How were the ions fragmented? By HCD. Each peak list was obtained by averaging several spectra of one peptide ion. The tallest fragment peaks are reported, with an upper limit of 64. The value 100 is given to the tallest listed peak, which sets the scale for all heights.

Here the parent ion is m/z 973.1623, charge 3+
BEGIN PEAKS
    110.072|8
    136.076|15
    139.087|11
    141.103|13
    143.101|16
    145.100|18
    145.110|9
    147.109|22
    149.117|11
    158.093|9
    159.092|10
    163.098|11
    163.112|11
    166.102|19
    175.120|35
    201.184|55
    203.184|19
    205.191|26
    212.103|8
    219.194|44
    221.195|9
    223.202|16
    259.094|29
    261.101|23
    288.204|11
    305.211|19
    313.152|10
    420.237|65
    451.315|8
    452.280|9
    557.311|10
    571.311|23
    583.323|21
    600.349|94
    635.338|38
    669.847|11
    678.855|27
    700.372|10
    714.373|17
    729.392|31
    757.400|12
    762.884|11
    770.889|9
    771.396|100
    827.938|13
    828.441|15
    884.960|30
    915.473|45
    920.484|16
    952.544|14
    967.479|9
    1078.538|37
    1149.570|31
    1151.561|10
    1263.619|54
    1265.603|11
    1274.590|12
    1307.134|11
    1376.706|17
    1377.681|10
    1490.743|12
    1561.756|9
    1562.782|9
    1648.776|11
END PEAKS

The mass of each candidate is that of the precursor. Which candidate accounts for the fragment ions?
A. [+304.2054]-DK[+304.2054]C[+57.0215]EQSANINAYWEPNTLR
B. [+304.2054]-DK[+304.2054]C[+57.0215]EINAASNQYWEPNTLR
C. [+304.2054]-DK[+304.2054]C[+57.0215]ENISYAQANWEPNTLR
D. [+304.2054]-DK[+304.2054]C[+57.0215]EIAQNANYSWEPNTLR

A, peptide [+304.2054]-DK[+304.2054]C[+57.0215]EQSANINAYWEPNTLR. Matching b and y ions: 20 for A, 9 for B, 7 for C and 7 for D.

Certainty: very high, 99%
Fragment assignments: 175.120 (y1), 288.204 (y2), 600.349 (y5), 729.392 (y6), 915.473 (y7), 1078.538 (y8), 1149.570 (y9), 1263.619 (y10), 1376.706 (y11), 1490.743 (y12), 1561.756 (y13), 420.237 (b1), 571.311 (b4^2), 635.338 (b5^2), 678.855 (b6^2), 714.373 (b7^2), 771.396 (b8^2), 827.938 (b9^2), 884.960 (b10^2), 920.484 (b11^2), 158.093 (y1-NH3), 583.323 (y5-NH3), 669.847 (b6-H2O^2), 762.884 (b8-NH3^2), 1307.134 (b17-NH3^2), 967.479 (parent-NH3^3), 212.103 (internal-PN), 313.152 (internal-PNT), 136.076 (imm Y), 159.092 (imm W), 305.211 (tag ion), 828.441 (b9^2 isotope), 1562.782 (y13 isotope)